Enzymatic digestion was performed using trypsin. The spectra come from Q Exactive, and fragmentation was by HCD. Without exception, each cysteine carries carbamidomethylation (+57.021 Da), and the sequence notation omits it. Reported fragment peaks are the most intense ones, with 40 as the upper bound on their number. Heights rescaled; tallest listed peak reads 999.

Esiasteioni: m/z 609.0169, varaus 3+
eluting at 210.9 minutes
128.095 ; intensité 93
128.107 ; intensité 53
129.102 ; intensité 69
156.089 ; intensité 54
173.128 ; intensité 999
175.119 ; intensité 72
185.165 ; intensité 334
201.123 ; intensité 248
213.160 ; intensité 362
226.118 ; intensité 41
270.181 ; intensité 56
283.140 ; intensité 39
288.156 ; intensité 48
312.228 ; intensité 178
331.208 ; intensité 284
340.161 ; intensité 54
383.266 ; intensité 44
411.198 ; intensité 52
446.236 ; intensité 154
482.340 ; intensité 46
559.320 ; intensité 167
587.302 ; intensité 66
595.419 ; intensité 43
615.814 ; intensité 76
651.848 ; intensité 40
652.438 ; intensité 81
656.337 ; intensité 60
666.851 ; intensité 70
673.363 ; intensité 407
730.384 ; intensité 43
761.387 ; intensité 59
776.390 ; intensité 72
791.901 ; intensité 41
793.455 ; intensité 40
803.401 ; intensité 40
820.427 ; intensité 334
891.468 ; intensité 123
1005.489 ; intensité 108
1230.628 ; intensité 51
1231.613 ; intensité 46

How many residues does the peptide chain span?
Residue count: 18.

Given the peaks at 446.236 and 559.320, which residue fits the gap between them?
Observed 113.084, residue mass 113.084, matched to leucine or isoleucine (L/I).

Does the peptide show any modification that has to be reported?
None.

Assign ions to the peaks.
175.119 y1; 331.208 y3; 446.236 y4; 559.320 y5; 673.363 y6; 820.427 y7; 891.468 y8; 587.302 y11++; 1230.628 y12; 615.814 y12++; 213.160 b2; 312.228 b3; 595.419 b6; 652.438 b7; 656.337 y6-NH3; 803.401 y7-NH3; 185.165 a2; 226.118 int. GPA; 270.181 int. VLG; 283.140 int. PAN; 340.161 int. GPAN; 383.266 int. VLGL

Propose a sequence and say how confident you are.
LVVLGLGPANAFNLDGVR (confidence 99%)

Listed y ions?
y1, y3, y4, y5, y6, y7, y8, y11 and y12.